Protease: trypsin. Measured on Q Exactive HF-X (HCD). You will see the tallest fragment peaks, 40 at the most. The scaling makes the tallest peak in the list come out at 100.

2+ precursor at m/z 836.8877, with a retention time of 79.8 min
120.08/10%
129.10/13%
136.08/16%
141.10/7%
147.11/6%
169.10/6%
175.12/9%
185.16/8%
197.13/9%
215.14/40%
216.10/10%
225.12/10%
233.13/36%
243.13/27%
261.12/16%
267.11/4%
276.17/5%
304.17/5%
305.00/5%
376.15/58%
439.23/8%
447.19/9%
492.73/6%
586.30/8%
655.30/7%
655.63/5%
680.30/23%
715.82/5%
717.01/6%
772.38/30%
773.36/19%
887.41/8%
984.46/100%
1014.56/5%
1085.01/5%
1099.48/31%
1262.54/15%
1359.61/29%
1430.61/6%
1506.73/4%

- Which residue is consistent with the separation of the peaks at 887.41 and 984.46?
  Between the peaks lies a gap of 97.05, matching proline (P), for which the residue mass is 97.05.

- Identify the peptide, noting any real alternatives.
  - ELAPYDPDWFYTR, probability 99%

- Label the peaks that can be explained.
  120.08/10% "immonium F"
129.10/13% "?"
136.08/16% "immonium Y"
141.10/7% "int. AP-CO"
147.11/6% "?"
169.10/6% "int. AP"
175.12/9% "y1"
185.16/8% "?"
197.13/9% "?"
215.14/40% "a2"
216.10/10% "?"
225.12/10% "b2-H2O"
233.13/36% "int. PY-CO"
243.13/27% "b2"
261.12/16% "int. PY"
267.11/4% "?"
276.17/5% "y2"
304.17/5% "?"
305.00/5% "?"
376.15/58% "int. PYD"
439.23/8% "y3"
447.19/9% "int. APYD"
492.73/6% "y7^2"
586.30/8% "y4"
655.30/7% "?"
655.63/5% "?"
680.30/23% "y10^2"
715.82/5% "y11^2"
717.01/6% "?"
772.38/30% "y5"
773.36/19% "?"
887.41/8% "y6"
984.46/100% "y7"
1014.56/5% "?"
1085.01/5% "?"
1099.48/31% "y8"
1262.54/15% "y9"
1359.61/29% "y10"
1430.61/6% "?"
1506.73/4% "?"